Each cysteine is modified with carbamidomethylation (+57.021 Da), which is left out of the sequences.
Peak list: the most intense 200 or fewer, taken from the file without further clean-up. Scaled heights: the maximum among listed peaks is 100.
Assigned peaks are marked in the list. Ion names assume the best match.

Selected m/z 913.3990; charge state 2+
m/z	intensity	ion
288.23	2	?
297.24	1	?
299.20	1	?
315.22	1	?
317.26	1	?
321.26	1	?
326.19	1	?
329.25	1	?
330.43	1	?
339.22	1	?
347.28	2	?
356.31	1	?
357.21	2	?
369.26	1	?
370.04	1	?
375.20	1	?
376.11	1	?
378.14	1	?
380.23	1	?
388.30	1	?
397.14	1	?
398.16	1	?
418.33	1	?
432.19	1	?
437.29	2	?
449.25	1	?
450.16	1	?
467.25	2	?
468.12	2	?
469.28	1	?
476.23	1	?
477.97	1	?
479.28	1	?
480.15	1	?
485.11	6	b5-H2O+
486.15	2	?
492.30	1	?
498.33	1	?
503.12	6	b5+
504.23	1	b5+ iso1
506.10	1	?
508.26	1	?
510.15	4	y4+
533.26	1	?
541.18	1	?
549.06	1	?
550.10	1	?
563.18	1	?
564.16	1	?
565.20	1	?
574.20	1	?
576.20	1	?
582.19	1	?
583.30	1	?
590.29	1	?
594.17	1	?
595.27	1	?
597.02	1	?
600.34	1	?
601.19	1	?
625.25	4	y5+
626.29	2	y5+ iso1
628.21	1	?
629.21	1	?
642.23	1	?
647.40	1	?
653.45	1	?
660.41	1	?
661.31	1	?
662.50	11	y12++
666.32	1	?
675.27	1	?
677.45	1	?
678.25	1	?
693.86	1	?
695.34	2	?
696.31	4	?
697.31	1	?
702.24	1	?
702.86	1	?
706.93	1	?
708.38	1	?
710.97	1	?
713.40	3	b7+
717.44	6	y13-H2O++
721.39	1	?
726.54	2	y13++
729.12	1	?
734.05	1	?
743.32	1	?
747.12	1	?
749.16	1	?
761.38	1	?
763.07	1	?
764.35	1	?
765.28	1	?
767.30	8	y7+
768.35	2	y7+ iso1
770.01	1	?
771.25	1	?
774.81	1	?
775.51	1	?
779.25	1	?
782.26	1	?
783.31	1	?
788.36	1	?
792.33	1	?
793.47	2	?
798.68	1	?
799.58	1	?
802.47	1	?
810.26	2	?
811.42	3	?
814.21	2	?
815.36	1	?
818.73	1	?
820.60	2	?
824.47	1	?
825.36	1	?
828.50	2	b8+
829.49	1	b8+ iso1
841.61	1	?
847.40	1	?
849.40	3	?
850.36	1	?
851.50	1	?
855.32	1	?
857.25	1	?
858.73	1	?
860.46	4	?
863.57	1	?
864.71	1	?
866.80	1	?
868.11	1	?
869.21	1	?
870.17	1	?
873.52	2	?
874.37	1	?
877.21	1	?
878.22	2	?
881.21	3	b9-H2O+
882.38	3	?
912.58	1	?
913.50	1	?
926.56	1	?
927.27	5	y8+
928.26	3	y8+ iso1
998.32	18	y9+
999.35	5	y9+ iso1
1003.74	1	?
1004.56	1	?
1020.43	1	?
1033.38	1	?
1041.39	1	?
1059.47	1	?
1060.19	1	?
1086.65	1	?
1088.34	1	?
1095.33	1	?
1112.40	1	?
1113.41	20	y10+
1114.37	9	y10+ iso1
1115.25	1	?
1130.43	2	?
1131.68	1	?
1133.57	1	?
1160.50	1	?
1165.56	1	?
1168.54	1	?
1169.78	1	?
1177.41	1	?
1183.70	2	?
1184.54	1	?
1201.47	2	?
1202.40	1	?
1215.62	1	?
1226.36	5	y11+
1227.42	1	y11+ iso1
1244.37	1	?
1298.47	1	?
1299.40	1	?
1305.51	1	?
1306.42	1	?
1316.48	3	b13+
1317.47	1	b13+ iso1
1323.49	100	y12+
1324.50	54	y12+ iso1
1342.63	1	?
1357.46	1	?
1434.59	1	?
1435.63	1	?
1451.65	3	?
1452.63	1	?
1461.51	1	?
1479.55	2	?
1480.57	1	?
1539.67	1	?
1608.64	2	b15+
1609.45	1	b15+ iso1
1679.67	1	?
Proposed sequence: ADTSQPLDACAADYEAK (99%)
Modifications: only the fixed ones; Theoretical neutral mass: 1824.7836 Da; Precursor error: -0.1 ppm; Matched intensity: 64%; Bond coverage: 10 of 16; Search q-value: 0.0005; Organism: Drosophila melanogaster

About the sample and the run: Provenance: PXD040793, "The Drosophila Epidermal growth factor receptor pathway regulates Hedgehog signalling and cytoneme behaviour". Species of origin: Drosophila melanogaster. The study asks how the EGFR pathway regulates Hedgehog signalling and cytoneme behaviour in Drosophila epithelia, with a focus on the Hh co-receptor Ihog. To find Ihog-binding proteins, larvae expressing Ihog-RFP or RFP alone were lysed, the tagged proteins were pulled down with RFP-Trap beads, and the co-precipitated proteins were identified by LC-MS/MS. Sample conditions: material: whole larvae; genotype: act-Gal4, Gal80ts > UAS-Ihog-RFP; treatment: RFP-Trap pull-down of Ihog-RFP; time: 18 h transgene expression; extract: RFP-Trap immunoprecipitate. The protease used was trypsin. Fragmentation was carried out by CID, with LTQ Orbitrap Velos as the instrument. The fragment scans are low resolution (about ±0.5 m/z).